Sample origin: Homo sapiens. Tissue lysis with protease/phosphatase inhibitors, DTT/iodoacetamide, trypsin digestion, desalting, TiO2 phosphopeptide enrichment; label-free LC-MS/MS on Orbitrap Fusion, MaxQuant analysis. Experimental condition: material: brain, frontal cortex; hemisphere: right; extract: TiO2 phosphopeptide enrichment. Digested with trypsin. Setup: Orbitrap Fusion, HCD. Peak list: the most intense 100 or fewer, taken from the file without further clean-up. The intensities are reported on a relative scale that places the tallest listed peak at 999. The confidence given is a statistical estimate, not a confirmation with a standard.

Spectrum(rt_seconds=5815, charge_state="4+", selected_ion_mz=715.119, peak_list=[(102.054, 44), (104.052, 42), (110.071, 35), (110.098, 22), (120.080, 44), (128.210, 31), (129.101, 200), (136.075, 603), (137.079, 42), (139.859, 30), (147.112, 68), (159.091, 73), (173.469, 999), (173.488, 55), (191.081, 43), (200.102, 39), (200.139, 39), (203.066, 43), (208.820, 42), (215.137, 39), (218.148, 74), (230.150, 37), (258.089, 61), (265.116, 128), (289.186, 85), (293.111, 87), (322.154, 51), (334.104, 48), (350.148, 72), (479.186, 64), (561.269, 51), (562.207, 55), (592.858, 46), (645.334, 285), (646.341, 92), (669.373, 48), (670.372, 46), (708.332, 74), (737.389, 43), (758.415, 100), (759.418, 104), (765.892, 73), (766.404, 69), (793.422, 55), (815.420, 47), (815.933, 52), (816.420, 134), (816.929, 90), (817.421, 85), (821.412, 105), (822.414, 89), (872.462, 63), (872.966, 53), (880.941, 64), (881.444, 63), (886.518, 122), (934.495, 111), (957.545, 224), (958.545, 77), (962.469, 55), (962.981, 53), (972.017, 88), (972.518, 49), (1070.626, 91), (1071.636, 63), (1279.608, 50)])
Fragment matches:
- 102.054: immonium E
- 104.052: immonium M
- 129.101: y1-H2O+
- 136.075: immonium Y
- 137.079: immonium Y isotope
- 147.112: y1+
- 159.091: immonium W
- 200.139: y2-H2O+
- 203.066: internal DS
- 218.148: y2+
- 230.150: b2+
- 258.089: internal PC[Carbamidomethyl]
- 265.116: internal YE-CO
- 289.186: y3+
- 293.111: internal YE
- 322.154: internal YW-CO
- 334.104: internal DSM
- 350.148: internal YW
- 479.186: internal YWE
- 645.334: y6+
- 646.341: y6+ isotope
- 708.332: b5+
- 758.415: y7+
- 793.422: a6+
- 816.420: y15++
- 821.412: b6+
- 822.414: b6+ isotope
- 880.941: y16++
- 881.444: y16++ isotope
- 886.518: y8+
- 934.495: b7+
- 957.545: y9+
- 958.545: y9+ isotope
- 962.469: y17++
- 1070.626: y10+
- 1071.636: y10+ isotope
Proposed peptide: TKYWELIYEDSMDLIAKLPC[Carbamidomethyl]VAAK
Probability correct: 99%
PTMs: carbamidomethylation on C20
Matched intensity: 59%
Bond coverage: 14 of 23
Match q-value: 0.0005
Source protein: Citrate synthase, mitochondrial (CS, O75390)
Residues: 192-215
Neutral mass: 2856.447 Da
Stretches of unproven order: T1-K2, Y3-E5, D10-L14, P19-V21